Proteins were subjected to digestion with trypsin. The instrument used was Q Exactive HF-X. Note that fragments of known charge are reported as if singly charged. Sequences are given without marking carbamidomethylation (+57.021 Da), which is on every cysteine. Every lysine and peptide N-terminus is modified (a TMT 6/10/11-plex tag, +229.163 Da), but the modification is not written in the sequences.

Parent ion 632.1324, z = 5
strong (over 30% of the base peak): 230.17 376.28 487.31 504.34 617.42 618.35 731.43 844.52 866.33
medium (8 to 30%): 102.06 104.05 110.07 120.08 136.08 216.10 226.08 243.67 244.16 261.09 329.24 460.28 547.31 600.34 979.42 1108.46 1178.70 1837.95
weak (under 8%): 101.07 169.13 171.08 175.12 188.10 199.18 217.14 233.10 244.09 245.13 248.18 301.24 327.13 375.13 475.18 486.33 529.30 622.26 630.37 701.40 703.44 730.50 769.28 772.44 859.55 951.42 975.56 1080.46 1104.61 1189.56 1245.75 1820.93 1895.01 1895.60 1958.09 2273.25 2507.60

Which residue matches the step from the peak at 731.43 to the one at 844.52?
A gap of 113.09 fits leucine or isoleucine (L/I), residue mass 113.08.

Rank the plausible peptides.
VMSAILMENTPGSENHEDIELLQK (99%)

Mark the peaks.
101.07 immonium Q; 102.06 immonium E; 104.05 immonium M; 110.07 immonium H; 188.10 internal NT-CO; 216.10 internal NT; 217.14 internal LM-CO; 226.08 internal EN-H2O; 230.17 tag ion; 233.10 internal ME-CO; 244.09 internal EN; 244.16 y2-NH3++; 245.13 internal LM; 261.09 internal ME; 301.24 a1+; 329.24 b1+; 375.13 internal MEN; 376.28 y1+; 460.28 b2+; 486.33 y2-H2O+; 487.31 y2-NH3+; 504.34 y2+; 529.30 b3-H2O+; 547.31 b3+; 600.34 b4-H2O+; 617.42 y3+; 618.35 b4+; 622.26 internal PGSENH; 703.44 a5+; 730.50 y4+; 731.43 b5+; 844.52 b6+; 859.55 y5+; 975.56 b7+; 1104.61 b8+; 1820.93 y14-NH3+; 1837.95 y14+

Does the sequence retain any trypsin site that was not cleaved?
Missed cleavages: none.

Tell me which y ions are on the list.
y1, y2, y3, y4, y5 and y14.